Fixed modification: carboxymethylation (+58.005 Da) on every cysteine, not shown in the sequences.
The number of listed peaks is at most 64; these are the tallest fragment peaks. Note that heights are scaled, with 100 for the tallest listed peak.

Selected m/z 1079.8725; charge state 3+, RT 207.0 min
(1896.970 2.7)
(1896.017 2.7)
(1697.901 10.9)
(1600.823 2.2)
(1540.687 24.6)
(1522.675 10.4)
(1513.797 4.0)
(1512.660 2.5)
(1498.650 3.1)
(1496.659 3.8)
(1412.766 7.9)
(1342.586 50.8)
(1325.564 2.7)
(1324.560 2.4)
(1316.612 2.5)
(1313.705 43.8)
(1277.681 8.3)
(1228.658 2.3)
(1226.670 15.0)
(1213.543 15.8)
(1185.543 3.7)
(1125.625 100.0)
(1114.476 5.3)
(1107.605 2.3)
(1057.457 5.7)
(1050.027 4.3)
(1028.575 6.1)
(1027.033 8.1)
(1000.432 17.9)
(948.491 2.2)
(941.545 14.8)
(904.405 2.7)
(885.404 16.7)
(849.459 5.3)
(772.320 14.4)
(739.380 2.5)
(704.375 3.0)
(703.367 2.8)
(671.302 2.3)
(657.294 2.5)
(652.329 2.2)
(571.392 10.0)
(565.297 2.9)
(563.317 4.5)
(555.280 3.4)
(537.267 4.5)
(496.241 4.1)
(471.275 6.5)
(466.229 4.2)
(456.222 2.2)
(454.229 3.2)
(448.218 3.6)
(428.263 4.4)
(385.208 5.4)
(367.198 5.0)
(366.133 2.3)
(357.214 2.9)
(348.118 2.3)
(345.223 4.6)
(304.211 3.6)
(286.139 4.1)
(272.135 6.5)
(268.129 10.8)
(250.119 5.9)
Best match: RDPSSNDIN(+0.98)GGVEPTPSTVSTPSPSADLLGLR - almost certain, 99%
Modifications: deamidation on N9 | Protein: AP-2 complex subunit alpha (AP2A1, A0A5K1UK04) | Location: 633-664 | Organism: Callithrix jacchus | Precursor neutral mass: 3236.596 Da
Identified fragments:
1125.625	y11
1342.586	b13
1313.705	y13
1540.687	b15
1000.432	b9
885.404	b8
1213.543	b12
1226.670	y12
941.545	y9
772.320	b7
1697.901	y17
1522.675	b15-H2O
571.392	y5
1412.766	y14
471.275	y9²⁺
272.135	b2
1028.575	y10
1057.457	b10
385.208	int(PSTV)
849.459	y17²⁺
1114.476	b11
345.223	y3
563.317	y11²⁺
286.139	int(IN(+0.98)G)
1185.543	a12
1325.564	b13-NH3
1896.017	y19
904.405	b18-H2O²⁺
657.294	b6
1324.560	b13-H2O
1107.605	y11-H2O
456.222	b4

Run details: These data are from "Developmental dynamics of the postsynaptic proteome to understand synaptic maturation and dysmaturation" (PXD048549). Organisms in this study: Callithrix jacchus and Mus musculus. Sample conditions: health: normal; time: adult; extract: postsynaptic density fraction. Digested with trypsin. Note that the data were acquired on Q Exactive HF-X with HCD fragmentation.